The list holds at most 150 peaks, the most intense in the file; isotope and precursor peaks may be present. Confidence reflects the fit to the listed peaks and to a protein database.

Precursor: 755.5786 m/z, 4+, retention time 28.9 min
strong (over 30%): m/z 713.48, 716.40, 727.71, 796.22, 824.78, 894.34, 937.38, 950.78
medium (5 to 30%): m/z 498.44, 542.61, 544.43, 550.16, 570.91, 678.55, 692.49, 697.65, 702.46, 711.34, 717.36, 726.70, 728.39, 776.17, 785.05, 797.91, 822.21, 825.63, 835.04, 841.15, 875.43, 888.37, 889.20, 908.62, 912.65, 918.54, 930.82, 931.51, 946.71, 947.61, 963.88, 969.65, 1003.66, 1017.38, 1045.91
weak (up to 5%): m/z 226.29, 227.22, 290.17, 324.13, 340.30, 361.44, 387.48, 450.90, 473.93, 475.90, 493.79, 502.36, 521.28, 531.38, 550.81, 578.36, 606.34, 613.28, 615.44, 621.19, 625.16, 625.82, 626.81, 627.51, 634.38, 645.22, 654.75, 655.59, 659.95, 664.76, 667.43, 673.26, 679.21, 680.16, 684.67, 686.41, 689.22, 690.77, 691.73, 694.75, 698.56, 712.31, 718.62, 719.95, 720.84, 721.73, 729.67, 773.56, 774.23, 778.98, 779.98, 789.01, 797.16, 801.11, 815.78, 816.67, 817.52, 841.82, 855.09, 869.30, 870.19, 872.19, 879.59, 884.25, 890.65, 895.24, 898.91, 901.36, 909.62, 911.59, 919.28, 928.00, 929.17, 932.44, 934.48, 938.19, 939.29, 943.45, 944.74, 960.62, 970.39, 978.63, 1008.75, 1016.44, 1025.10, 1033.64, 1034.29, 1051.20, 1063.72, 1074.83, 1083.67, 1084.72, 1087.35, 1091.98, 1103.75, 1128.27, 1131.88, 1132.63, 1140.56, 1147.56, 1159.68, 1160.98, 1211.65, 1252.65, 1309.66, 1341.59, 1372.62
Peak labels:
y3: 361.44
y4: 498.44
y5: 627.51
y8: 946.71
y12++: 727.71
y13++: 776.17
y14++: 824.78
y16++: 937.38
y18++: 1045.91
y18+++: 697.65
y21+++: 797.91
y22+++: 841.15
y23+++: 894.34
b3: 340.30
b10: 1147.56
b19+++: 711.34
b8-H2O: 912.65
b17-H2O++ or y24-H2O+++: 931.51
b9-H2O or y25+++: 969.65
y8 iso1: 947.61
Plausible peptides:
  LPEC[Carbamidomethyl]EADDGC[Carbamidomethyl]PKPPEIAH[Carbamidomethyl]GYVEHSVR [outside chance]
  LPEC[Carbamidomethyl]EADDGC[Carbamidomethyl]PKPPE[Carbamidomethyl]IAHGYVEHSVR [outside chance]
  LPEC[Carbamidomethyl]EADDGC[Carbamidomethyl]PK[Carbamidomethyl]PPEIAHGYVEHSVR [outside chance]
Too few site-determining ions to place the modification firmly.
Neutral mass: 3018.285 Da

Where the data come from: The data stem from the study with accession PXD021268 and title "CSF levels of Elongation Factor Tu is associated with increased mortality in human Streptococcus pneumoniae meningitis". The specimen is from Homo sapiens. Experimental condition: material: cerebrospinal fluid; clinical group: pneumococcal meningitis; time: hospital admission, before antibiotics. The proteins had been digested by trypsin. The instrument was LTQ Orbitrap, and the fragmentation method was CID. Fragment masses are of low resolution, good to about 0.5 m/z.